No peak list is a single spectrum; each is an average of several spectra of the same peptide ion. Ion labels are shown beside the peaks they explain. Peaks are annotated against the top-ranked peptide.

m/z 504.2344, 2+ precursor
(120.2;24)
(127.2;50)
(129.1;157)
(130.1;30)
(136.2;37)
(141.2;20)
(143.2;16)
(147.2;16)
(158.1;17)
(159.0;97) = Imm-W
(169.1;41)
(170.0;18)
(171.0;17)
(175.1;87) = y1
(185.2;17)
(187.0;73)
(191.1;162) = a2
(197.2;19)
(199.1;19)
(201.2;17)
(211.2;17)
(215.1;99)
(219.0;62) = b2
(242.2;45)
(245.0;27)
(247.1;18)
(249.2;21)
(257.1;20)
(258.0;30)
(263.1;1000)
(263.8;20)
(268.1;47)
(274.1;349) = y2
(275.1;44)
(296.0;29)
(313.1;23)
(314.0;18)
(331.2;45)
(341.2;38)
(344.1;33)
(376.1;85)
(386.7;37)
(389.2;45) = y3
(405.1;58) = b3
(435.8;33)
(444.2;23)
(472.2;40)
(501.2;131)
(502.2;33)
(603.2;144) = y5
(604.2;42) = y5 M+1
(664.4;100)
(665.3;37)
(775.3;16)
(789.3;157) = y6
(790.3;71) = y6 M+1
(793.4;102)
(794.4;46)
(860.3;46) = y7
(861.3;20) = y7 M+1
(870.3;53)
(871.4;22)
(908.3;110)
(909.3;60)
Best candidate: M[Oxidation]AWVDDVR
How sure: secure
Matched intensity: 30%
Bonds covered: 6 of 7
Protein: Pyruvate, phosphate dikinase 1, chloroplastic (PPDK1, P11155)

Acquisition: Derived from Zea mays. Fragmentation was done with HCD. Fragments were measured at unit resolution, so match them within 0.5 m/z.